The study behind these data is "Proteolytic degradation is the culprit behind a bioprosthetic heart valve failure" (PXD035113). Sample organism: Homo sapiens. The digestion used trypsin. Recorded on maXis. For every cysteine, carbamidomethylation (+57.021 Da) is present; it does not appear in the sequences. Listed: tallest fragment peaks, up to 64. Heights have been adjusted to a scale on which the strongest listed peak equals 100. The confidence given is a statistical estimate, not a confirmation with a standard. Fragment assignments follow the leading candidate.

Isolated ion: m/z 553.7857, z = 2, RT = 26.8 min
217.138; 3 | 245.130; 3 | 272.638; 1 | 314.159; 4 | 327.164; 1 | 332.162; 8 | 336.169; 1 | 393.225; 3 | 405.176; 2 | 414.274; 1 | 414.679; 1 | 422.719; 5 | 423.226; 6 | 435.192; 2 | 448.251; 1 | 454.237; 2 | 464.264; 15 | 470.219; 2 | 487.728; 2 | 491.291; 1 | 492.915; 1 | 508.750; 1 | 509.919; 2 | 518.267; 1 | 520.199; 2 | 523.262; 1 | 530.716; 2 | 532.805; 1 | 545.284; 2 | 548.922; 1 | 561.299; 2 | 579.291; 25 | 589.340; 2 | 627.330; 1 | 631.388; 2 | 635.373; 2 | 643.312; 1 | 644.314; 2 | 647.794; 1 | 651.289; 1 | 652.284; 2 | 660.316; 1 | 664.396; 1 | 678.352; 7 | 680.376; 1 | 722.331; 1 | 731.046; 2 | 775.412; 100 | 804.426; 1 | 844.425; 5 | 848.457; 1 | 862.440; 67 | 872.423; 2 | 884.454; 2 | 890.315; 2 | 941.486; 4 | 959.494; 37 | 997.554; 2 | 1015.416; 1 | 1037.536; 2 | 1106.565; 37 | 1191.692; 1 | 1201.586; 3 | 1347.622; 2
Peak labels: y_3 +AFR 393.23; y_4 +A 464.26; y_5 +D 579.29; y_6 +V 678.35; y_7 +P 775.41; y_8 +S 862.44; y_9 +P 959.49; b_2 +FP 245.13; b_3 +S 332.16; b_6 +PVD 643.31; y_8-H2O 844.43; y_8-H2O^2 422.72; y_9-H2O 941.49; p 1106.57; internal-DAAF 405.18
Candidates, best first:
- FPSPVDAAFR (confidence 99%)
Modifications: none; Chemical formula: C52H75N13O14; Monoisotopic mass: 1105.5556 Da; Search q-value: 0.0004; Protein's organism: Homo sapiens; Observed mass: 1105.557 Da; Order not shown by the fragments: A8-R10